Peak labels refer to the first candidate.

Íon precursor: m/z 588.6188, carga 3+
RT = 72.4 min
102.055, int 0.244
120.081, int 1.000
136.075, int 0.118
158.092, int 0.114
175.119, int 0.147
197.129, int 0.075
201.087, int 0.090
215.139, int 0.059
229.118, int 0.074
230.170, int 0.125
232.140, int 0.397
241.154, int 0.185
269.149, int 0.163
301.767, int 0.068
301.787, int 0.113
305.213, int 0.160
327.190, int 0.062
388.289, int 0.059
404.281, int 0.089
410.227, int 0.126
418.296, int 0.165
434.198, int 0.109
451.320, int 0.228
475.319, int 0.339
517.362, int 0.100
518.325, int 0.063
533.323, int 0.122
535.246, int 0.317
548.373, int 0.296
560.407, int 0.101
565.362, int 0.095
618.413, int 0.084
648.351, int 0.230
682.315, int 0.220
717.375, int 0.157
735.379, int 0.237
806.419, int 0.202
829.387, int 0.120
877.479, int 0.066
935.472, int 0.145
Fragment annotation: {"y1 +R": 175.119, "y2 +G": 232.140, "y4 +SD": 434.198, "y5 +T": 535.246, "y6 +F": 682.315, "y7 +F": 829.387, "b1 +(+304.21)-L": 418.296, "b2 +D": 533.323, "b3 +D": 648.351, "b4 +S": 735.379, "b5 +A": 806.419, "b6 +E": 935.472, "y1-NH3": 158.092, "b4-H2O": 717.375, "int AE": 201.087, "immonium E": 102.055, "immonium F": 120.081, "whole tag": 305.213}
Proposed sequence: (+304.21)-LDDSAEFFTSDGR (prob. 0.99)
Elemental formula: C70[13C]7H115N17[15N]2O28 | Theoretical neutral mass: 1762.8334 Da | Error: +0.6 ppm | Share of listed intensity explained: 61% | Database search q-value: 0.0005 | Residues the ladder does not order: S10-D11

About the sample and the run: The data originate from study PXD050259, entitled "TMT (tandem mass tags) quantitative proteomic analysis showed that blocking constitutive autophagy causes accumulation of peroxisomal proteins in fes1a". Organism of origin: Arabidopsis thaliana. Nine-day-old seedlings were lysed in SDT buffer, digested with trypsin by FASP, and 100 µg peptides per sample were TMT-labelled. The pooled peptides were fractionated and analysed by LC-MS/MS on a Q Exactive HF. Sample details: material: seedlings; medium: MS solid medium. Protease: trypsin. Acquisition details: instrument Q Exactive HF, fragmentation HCD.